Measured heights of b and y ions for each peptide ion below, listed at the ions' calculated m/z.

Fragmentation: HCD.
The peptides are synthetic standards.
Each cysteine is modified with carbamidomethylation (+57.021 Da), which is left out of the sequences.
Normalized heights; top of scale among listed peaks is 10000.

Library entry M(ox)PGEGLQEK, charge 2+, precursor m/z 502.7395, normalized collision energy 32
147.113  3601 [y(1)]
245.095  3201 [b(2)]
276.155  3101 [y(2)]
302.117  400 [b(3)]
404.214  2100 [y(3)]
429.222  8301 [y(8)^2+]
431.159  800 [b(4)]
488.181  400 [b(5)]
517.298  2300 [y(4)]
574.320  6099 [y(5)]
601.265  800 [b(6)]
703.362  2700 [y(6)]
729.324  700 [b(7)]
760.384  10000 [y(7)]
857.436  7402 [y(8)]

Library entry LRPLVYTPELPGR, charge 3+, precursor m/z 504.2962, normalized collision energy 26
165.100  200 [y(3)^2+]
270.192  300 [b(2)]
290.202  200 [b(5)^2+]
329.193  1899 [y(3)]
334.690  10000 [y(6)^2+]
371.734  800 [b(6)^2+]
385.214  1100 [y(7)^2+]
422.258  2700 [b(7)^2+]
442.277  1801 [y(4)]
480.329  500 [b(4)]
571.320  1300 [y(5)]
579.398  3601 [b(5)]
668.373  9800 [y(6)]
742.461  4399 [b(6)]
769.420  700 [y(7)]
843.509  3701 [b(7)]
932.484  200 [y(8)]
1069.604  300 [b(9)]

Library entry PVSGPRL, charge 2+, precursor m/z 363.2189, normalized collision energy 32
132.102  200 [y(1)]
197.128  900 [b(2)]
297.672  100 [b(6)^2+]
385.256  300 [y(3)]
442.277  900 [y(4)]
529.309  10000 [y(5)]
628.378  5400 [y(6)]